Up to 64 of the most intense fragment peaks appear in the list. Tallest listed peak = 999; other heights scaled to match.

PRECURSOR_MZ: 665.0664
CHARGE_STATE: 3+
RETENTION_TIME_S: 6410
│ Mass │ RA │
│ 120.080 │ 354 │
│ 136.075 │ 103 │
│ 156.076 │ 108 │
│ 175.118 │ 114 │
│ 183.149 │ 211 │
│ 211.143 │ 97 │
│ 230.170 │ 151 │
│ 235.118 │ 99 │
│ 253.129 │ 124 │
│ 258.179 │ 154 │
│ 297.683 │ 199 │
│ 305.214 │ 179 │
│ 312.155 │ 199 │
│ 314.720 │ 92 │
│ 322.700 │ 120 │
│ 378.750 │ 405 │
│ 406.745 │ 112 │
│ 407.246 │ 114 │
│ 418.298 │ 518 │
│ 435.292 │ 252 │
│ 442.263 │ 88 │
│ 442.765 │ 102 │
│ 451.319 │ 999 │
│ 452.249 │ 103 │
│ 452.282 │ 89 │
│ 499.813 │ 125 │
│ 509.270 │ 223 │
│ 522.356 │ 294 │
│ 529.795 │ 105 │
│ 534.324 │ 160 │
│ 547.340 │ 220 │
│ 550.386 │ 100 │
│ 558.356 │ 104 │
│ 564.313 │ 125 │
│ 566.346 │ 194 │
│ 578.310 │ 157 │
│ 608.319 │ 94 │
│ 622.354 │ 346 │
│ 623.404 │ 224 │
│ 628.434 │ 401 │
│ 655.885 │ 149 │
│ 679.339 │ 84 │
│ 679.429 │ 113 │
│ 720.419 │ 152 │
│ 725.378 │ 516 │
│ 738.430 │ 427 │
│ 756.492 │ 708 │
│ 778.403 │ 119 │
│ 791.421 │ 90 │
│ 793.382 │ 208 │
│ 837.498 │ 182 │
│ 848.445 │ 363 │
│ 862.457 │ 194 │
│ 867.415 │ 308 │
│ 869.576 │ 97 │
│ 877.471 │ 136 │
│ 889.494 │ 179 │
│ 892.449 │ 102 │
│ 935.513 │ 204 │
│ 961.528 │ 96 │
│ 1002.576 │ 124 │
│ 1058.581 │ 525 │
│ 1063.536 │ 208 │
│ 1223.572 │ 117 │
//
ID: [TMTpro]-LPIQLESAVDTAK[TMTpro] (firm, 99%)
Molecular formula: C77[13C]14H155N17[15N]4O27 | Matched intensity: 32% | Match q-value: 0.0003 | Source protein: Muscarinic acetylcholine receptor M3 (CHRM3, P20309) | Order not shown by the fragments: P2-I3, E6-A8
Peaks accounted for: y1 = 451.319, y2 = 522.356, y3 = 623.404, y4 = 738.430, y5 = 837.498, b1 = 418.298, b3 = 628.434, b4 = 756.492, b5 = 869.576, y4-H2O = 720.419, int. PIQL = 452.282, whole tag = 305.214

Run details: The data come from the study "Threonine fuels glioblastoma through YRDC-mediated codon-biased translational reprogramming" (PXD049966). The biological source of the sample is Homo sapiens. Recorded for this sample: strain: GSC456; material: glioblastoma stem cells; health: glioblastoma; fraction: 04. Proteins were proteolysed with trypsin. The mass spectrometer used was Orbitrap Fusion Lumos, with HCD as the fragmentation method.